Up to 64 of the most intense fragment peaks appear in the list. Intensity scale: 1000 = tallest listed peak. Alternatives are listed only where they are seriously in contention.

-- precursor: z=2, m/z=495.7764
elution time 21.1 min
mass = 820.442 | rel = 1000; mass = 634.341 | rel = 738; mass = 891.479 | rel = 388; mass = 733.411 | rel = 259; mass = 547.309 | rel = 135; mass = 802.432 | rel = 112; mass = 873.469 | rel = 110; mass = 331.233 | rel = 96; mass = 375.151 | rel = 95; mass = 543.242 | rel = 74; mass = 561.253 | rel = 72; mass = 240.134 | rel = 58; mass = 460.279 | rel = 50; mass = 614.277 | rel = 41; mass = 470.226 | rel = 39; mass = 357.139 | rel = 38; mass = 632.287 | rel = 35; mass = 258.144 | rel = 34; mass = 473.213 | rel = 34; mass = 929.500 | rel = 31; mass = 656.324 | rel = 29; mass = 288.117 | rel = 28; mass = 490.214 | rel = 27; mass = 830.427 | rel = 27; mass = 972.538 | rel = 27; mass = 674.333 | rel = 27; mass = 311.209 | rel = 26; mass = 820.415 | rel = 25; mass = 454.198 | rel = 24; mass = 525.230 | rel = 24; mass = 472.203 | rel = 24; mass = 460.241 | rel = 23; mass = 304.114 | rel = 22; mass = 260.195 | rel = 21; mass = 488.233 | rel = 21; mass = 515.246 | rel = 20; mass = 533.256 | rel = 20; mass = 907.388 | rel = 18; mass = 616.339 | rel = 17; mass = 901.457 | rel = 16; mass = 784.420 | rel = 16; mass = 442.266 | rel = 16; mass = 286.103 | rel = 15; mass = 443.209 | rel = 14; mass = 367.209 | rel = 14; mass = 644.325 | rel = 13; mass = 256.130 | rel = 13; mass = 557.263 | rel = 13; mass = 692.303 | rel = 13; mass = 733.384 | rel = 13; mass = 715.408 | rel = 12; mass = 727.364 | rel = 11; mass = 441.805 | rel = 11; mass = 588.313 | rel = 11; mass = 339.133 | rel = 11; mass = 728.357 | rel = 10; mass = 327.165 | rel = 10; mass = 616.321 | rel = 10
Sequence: VASVSSEALK (99%)
PTMs: none
Formula: C42H75N11O16
Error: -1.1 ppm
Intensity explained: 77%
Bonds covered: 8 of 9
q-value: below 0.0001
Order taken from the database: L9-K10
Assigned peaks: y2 260.195, y3 331.233, y4 460.279, y5 547.309, y6 634.341, y7 733.411, y7++ 367.209, y8 820.442, y9 891.479, b3 258.144, y4-H2O 442.266, y8-H2O 802.432, y9-H2O 873.469, b3-H2O 240.134, int(SSE-H2O) 286.103, int(SEA) 288.117, int(SSE) 304.114, int(SSEA) 375.151

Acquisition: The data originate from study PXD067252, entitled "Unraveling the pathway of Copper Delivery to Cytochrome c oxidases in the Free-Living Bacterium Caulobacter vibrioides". Source organism: Caulobacter vibrioides NA1000. Sample conditions: strain: NA1000; material: whole cells. The enzyme used for digestion was trypsin. The mass spectrometer used for acquisition was timsTOF Pro.